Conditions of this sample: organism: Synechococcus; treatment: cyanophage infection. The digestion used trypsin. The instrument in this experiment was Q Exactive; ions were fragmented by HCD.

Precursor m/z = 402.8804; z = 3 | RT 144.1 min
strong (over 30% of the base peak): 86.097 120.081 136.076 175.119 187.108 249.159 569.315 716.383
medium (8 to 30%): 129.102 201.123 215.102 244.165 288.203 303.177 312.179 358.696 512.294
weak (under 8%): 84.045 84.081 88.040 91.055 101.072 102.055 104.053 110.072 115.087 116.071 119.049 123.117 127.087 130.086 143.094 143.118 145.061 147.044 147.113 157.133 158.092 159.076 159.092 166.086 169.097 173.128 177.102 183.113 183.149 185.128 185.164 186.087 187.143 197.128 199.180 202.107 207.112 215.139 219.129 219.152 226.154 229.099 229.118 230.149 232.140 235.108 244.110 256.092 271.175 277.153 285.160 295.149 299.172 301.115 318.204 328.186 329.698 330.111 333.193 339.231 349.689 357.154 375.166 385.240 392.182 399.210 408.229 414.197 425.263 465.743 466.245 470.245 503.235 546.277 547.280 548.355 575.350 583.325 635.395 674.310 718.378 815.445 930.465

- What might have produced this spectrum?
  YLDVFGSIHR
P(correct): 0.99

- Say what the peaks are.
  y1 = 175.119; y2 = 312.179; y3 = 425.263; y4 = 512.294; y5 = 569.315; y5^2+ = 285.160; y6 = 716.383; y6^2+ = 358.696; y7 = 815.445; y7^2+ = 408.229; y8^2+ = 465.743; b2 = 277.153; b3 = 392.182; y1-NH3 = 158.092; y2-NH3 = 295.149; y6-H2O^2+ = 349.689; a2 = 249.159; int GS = 145.061; int SI-CO = 173.128; int SI-H2O = 183.113; int DV-CO = 187.108; int SI = 201.123; int DV = 215.102; int LD = 229.118; int LDV = 328.186; Imm-L/I = 86.097; Imm-D = 88.040; Imm-H = 110.072; Imm-F = 120.081; Imm-Y = 136.076; y8^2+ 13C = 466.245